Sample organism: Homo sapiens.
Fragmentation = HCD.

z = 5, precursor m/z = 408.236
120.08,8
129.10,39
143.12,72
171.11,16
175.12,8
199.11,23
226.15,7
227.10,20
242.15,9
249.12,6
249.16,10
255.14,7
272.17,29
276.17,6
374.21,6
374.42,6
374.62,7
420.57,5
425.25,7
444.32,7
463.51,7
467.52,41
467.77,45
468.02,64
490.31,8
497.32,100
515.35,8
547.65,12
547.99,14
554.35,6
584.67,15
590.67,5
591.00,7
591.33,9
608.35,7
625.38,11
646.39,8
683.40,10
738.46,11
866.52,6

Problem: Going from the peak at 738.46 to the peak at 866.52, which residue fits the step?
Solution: Gap: 128.06 | Match: glutamine (Q) | Residue mass: 128.06

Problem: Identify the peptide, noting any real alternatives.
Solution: AVPEFKEEKLQLQPKPR
Probability correct: 99%
Next best: none

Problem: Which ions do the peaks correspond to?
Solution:
y1 175.12
y2 272.17
y4 497.32
y4++ 249.16
y5 625.38
y6 738.46
y7 866.52
y8++ 490.31
y9++ 554.35
y11++ 683.40
y13+++ 547.65
y14+++ 590.67
y15^5 374.21
b2 171.11
y2-NH3 255.14
y5-NH3 608.35
y7-NH3++ 425.25
a2 143.12
int. PE-CO 199.11
int. PK 226.15
int. PE 227.10
int. LQ 242.15
int. FK 276.17
F immonium 120.08
y15^5 isotope 374.42
y15^5 2nd isotope 374.62
y13+++ isotope 547.99
y14+++ isotope 591.00
y14+++ 2nd isotope 591.33